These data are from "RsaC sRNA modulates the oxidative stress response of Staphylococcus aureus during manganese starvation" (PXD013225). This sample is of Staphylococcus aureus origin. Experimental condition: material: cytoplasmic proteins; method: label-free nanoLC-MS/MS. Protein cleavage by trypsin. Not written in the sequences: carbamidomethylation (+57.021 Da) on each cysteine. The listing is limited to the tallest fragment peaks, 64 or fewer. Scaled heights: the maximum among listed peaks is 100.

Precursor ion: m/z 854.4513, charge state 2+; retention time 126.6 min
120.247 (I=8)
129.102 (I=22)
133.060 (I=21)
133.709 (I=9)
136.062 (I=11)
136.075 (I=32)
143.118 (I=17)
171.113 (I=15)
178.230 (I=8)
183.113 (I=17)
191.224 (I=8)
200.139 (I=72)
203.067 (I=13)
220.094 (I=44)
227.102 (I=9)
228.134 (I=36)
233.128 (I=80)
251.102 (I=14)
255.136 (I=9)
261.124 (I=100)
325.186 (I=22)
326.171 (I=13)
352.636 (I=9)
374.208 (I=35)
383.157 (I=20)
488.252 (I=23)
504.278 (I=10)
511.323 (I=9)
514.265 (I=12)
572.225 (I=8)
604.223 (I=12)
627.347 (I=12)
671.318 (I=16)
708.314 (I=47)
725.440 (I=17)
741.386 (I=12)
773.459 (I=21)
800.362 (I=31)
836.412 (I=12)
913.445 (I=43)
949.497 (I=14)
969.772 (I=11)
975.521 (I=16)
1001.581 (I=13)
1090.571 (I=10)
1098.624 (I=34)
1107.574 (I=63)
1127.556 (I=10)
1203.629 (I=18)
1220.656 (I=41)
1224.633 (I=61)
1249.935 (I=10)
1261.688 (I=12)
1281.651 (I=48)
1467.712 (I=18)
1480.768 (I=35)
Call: NLPYIGTLKPEVYSN (99%)
PTMs: none | Elemental formula: C79H122N18O24 | Explained intensity: 43% | Bonds covered: 10 of 14 | From protein: Hypoxanthine-guanine phosphoribosyltransferase (hpt, P65827) | Position in protein: 165-179 | Observed mass: 1706.888 Da
Peak assignments: 133.060 (y1) | 136.075 (Imm-Y) | 200.139 (a2) | 203.067 (y2-NH3) | 220.094 (y2) | 228.134 (b2) | 325.186 (b3) | 326.171 (int(PEV)) | 374.208 (int(LPY)) | 383.157 (y3) | 488.252 (b4) | 708.314 (y6) | 741.386 (b7-H2O) | 836.412 (y7) | 949.497 (y8) | 1107.574 (y10) | 1203.629 (y11-NH3) | 1220.656 (y11) | 1480.768 (y13)